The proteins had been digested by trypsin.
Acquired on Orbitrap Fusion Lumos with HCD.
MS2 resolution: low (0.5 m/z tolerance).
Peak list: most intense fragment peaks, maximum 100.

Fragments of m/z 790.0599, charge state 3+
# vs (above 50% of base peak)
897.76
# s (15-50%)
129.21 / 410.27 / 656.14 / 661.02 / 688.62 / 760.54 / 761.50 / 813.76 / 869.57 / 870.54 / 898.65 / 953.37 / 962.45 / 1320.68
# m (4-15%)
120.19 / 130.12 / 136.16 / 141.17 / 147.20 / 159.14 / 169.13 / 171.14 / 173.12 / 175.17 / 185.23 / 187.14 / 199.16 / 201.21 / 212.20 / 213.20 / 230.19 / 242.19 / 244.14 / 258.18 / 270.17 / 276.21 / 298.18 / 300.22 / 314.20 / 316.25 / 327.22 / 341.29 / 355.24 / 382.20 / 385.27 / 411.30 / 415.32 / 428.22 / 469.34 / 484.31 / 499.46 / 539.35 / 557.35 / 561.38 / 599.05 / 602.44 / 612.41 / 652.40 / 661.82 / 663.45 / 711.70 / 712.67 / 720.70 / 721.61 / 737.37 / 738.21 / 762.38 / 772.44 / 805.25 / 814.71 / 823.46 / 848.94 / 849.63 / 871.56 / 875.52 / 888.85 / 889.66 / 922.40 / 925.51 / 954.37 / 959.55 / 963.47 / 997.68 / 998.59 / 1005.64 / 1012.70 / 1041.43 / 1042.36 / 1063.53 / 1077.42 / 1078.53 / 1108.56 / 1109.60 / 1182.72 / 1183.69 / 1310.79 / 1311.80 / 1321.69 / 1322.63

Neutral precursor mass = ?
Take the m/z, subtract 1.00728, multiply what remains by 3, and you get 2367.158 Da.

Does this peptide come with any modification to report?
The answer is no.

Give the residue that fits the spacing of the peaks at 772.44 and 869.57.
The difference is 97.13, which corresponds to proline (P), residue mass 97.05.

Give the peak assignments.
175.17 y1 +R; 602.44 y4 +QIW; 772.44 y6 +GL; 869.57 y7 +P; 997.68 y8 +K; 1182.72 y10 +GQ; 1310.79 y12 +GA; 656.14 y12++; 720.70 y13++ +E; 813.76 y14++ +W; 848.94 y15++ +A; 897.76 y16++ +P; 599.05 y16+++; 962.45 y17++ +E; 1012.70 y18++ +T; 1108.56 y9-NH3; 199.16 b2-H2O; 270.17 b3-H2O; 327.22 b4-H2O; 428.22 b5-H2O; 1041.43 y19++ or b10-NH3; 159.14 imm(W); 870.54 y7 13C; 998.59 y8 13C; 1109.60 y9-NH3 13C; 1183.69 y10 13C; 1311.80 y12 13C

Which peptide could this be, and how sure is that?
- ESAGTEPAWEGAGQKPGLQIWR (99%)